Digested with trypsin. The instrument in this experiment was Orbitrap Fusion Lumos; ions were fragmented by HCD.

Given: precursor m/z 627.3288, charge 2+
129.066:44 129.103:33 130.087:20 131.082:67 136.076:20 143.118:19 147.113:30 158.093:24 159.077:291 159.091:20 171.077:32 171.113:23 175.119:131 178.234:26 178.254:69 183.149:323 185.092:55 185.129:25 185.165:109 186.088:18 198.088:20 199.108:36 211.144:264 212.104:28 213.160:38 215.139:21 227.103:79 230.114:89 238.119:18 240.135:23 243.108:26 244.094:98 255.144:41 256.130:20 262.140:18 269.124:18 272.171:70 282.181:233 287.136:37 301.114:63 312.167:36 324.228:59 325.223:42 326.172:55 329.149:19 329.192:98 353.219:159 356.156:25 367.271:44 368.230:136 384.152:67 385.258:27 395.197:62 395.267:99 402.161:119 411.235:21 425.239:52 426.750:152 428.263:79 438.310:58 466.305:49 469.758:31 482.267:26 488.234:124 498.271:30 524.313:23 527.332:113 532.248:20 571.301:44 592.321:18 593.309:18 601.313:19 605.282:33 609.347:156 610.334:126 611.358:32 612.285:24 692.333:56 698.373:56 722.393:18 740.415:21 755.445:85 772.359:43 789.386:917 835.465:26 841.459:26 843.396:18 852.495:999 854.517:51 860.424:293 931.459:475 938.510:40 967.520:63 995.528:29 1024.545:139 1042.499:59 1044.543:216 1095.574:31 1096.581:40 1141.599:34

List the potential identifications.
TGAGDPEVVVGPR
Certainty: very strong, 99%
Also possible: nothing close

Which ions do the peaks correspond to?
175.12 -> y1+, 272.17 -> y2+, 329.19 -> y3+, 428.26 -> y4+, 527.33 -> y5+, 755.45 -> y7+, 852.50 -> y8+, 426.75 -> y8++, 967.52 -> y9+, 1024.55 -> y10+, 1095.57 -> y11+, 159.08 -> b2+, 230.11 -> b3+, 287.14 -> b4+, 402.16 -> b5+, 158.09 -> y1-NH3+, 255.14 -> y2-NH3+, 312.17 -> y3-NH3+, 411.24 -> y4-NH3+, 835.47 -> y8-NH3+, 212.10 -> b3-H2O+, 269.12 -> b4-H2O+, 384.15 -> b5-H2O+, 131.08 -> a2+, 186.09 -> internal GAG, 244.09 -> internal AGD, 301.11 -> internal GAGD, 326.17 -> internal PEV, 353.22 -> internal VVGP, 425.24 -> internal PEVV, 1096.58 -> y11+ isotope